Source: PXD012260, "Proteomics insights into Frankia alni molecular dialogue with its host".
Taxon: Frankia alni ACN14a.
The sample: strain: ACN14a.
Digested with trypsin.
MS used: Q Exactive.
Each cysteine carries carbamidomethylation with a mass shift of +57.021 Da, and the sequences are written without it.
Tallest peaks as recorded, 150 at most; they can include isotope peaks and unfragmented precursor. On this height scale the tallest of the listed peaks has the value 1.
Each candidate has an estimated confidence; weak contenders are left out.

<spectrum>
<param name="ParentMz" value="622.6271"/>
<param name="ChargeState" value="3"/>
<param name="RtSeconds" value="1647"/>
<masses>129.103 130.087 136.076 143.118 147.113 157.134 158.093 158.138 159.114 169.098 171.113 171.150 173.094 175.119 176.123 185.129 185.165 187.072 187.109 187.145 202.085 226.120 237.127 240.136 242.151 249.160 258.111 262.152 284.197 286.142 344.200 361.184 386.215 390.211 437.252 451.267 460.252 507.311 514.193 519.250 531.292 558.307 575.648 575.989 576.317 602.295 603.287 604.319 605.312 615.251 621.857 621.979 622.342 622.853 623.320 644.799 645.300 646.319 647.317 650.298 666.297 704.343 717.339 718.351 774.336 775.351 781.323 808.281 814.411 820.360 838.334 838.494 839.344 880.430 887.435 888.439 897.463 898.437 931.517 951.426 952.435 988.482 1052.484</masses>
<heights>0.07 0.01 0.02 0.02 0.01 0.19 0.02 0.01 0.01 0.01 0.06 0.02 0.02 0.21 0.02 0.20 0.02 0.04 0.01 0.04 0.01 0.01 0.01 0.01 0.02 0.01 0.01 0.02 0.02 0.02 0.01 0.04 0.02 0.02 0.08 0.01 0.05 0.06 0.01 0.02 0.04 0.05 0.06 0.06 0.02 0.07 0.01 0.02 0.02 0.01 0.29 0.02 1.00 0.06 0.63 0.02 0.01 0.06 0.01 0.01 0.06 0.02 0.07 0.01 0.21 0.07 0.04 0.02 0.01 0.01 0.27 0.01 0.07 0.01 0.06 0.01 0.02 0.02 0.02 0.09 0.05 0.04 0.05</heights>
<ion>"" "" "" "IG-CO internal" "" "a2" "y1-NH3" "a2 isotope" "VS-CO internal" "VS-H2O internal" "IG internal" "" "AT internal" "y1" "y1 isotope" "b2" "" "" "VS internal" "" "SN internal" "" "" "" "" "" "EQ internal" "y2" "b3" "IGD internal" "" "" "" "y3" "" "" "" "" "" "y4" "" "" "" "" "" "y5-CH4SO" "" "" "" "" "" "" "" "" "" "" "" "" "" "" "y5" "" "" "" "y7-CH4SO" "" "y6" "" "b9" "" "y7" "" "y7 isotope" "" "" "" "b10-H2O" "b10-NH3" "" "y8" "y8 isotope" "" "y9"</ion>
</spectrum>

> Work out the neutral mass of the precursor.
Result 1864.859 Da; calc: (m/z − 1.00728) × 3.

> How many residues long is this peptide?
Length: 18 residues.

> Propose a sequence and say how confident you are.
ALVSNGSNATIGDM[+15.9949]EQSR 0.99

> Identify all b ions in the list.
b2, b3 and b9.